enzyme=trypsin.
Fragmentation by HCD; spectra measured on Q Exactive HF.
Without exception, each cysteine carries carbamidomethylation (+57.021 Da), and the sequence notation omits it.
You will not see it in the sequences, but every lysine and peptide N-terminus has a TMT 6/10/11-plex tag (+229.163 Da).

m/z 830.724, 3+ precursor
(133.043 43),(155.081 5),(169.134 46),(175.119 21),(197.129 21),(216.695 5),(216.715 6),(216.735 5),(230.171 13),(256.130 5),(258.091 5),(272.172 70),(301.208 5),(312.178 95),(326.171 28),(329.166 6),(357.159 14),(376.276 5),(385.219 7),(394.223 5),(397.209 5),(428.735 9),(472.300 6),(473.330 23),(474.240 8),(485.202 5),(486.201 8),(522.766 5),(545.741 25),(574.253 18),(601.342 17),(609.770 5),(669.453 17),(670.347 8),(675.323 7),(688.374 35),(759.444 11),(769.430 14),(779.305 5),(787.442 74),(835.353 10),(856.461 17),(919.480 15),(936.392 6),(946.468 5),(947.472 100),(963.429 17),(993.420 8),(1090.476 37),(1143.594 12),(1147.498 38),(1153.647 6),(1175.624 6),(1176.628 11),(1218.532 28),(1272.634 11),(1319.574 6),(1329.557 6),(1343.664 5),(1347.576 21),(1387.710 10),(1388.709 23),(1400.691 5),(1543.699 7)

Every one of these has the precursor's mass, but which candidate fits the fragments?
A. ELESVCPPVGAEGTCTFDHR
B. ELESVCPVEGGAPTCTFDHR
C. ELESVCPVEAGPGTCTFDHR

C fits best.

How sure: 0.99
Assignments:
  133.043 imm(C(cam))
  155.081 int GP
  169.134 int PV-CO
  175.119 y1
  197.129 int PV
  230.171 tag ion
  256.130 int PGT
  258.091 int CP
  312.178 y2
  326.171 int PVE
  357.159 int VCP
  397.209 int PVEA
  472.300 b2
  486.201 int CPVE
  545.741 y9²⁺
  574.253 y10²⁺
  601.342 b3
  609.770 y11²⁺
  675.323 y5
  688.374 b4
  759.444 a5
  769.430 b5-H2O
  787.442 b5
  835.353 y6
  919.480 a6
  936.392 y7
  947.472 b6
  993.420 y8
  1090.476 y9
  1143.594 b8
  1147.498 y10
  1218.532 y11
  1272.634 b9
  1329.557 y12-H2O
  1343.664 b10
  1347.576 y12
  1400.691 b11
  1543.699 y14